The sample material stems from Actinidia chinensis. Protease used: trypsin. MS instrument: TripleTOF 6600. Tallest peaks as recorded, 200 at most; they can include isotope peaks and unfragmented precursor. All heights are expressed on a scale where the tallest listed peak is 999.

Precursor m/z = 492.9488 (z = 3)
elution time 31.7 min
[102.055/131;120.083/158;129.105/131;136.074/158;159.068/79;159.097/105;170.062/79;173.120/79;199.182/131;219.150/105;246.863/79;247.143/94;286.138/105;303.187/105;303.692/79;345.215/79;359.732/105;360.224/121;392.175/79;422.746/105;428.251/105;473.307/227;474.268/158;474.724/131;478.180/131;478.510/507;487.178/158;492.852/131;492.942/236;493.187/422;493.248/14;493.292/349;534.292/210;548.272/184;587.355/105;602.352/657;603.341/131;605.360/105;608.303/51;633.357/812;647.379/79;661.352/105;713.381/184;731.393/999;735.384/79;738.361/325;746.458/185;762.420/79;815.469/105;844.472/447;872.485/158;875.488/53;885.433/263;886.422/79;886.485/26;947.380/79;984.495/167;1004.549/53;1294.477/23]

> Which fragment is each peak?
360.22 -> y3 +NVK; 473.31 -> y4 +L; 602.35 -> y5 +E; 731.39 -> y6 +E; 844.47 -> y7 +L; 422.75 -> y7^2; 534.29 -> b4; 633.36 -> b5 +V; 746.46 -> b6 +L; 875.49 -> b7 +E; 1004.55 -> b8 +E; 713.38 -> y6-18; 102.06 -> immonium E; 136.07 -> immonium Y

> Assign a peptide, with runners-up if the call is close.
1. LKEYVLEELNVK, very high, 99%
Likely interfering peptide: LGDLLEVAR/2 at m/z 493.29, with 286.14 -> b3; 474.27 -> y4; 587.36 -> y5; 872.49 -> y8